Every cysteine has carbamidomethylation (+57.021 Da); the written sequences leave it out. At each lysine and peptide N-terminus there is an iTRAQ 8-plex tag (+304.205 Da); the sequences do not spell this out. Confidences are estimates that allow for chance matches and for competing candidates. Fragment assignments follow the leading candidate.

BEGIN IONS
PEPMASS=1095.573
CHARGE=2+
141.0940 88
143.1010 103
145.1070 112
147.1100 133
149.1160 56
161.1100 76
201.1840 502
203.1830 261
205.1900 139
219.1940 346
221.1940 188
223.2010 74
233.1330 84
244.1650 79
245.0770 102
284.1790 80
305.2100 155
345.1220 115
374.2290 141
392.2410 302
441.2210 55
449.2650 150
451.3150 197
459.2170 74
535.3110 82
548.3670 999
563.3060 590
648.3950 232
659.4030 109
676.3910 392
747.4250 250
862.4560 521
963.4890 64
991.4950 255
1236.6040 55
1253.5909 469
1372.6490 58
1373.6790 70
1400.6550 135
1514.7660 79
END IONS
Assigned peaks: 245.0770 DE internal, 305.2100 intact tag, 392.2410 b1, 449.2650 b2, 451.3150 y1, 535.3110 a3, 548.3670 y2, 563.3060 b3, 648.3950 a4, 659.4030 y3-H2O, 676.3910 b4, 747.4250 b5, 862.4560 b6, 991.4950 b7, 1253.5909 b9, 1400.6550 b10, 1514.7660 y10
Potential peptides:
  SGNLADEFDFLEPK - 0.99
Modified residues: only the fixed ones
Intensity explained: 63%
Bonds covered: 11 of 13
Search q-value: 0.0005
From protein: Calreticulin (PHATRDRAFT_41172, B7GDH4)
Residues: 200-213
Neutral mass: 2189.131 Da

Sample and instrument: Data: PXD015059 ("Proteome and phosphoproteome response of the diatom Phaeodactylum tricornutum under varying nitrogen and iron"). This one is from Phaeodactylum tricornutum. Experimental condition: material: cells. The digesting enzyme was trypsin. The spectra were recorded on LTQ Orbitrap Velos.